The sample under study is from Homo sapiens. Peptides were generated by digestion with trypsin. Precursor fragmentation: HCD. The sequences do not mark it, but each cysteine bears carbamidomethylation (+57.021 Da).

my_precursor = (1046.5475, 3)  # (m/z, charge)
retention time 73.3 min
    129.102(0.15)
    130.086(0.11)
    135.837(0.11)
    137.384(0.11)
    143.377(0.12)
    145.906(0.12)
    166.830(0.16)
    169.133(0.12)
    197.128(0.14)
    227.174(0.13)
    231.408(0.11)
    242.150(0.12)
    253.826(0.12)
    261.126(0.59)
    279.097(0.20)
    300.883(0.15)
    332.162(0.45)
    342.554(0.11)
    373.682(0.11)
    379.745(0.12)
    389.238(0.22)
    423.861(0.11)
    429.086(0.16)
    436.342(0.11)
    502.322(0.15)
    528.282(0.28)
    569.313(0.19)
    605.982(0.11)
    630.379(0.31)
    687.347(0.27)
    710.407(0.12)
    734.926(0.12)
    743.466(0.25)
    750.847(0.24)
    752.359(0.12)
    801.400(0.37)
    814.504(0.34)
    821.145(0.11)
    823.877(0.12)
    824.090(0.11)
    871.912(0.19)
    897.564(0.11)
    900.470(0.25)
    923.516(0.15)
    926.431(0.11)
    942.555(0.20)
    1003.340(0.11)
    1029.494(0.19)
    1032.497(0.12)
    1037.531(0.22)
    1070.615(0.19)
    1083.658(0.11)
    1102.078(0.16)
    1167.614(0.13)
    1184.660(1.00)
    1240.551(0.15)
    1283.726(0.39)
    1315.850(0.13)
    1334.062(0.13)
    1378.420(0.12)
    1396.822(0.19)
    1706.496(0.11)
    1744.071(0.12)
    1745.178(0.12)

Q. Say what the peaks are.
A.
* 1184.660 = y10
* 261.126 = b2
* 332.162 = b3
* 1283.726 = y11
* 801.400 = b7
* 814.504 = y7
* 630.379 = y5
* 528.282 = b5
* 900.470 = b8
* 743.466 = y6
* 389.238 = y3
* 942.555 = y8
* 1029.494 = b9
* 1070.615 = y9
* 1396.822 = y12
* 569.313 = int. PVCLV
* 129.102 = y1-H2O
* 1240.551 = b11-NH3
* 502.322 = y4
* 197.128 = b2-CH4SO
* 227.174 = int. LL
* 242.150 = int. QL
* 130.086 = y1-NH3

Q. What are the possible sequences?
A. M[Oxidation]LAPVCLVENNNEQLLVNQQAIQILEK [secure, 99%]

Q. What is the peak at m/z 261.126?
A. Assignment for m/z 261.126: b2, i.e. the first 2 residues (ML), charge 1+.

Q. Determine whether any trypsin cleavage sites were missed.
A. Zero missed sites.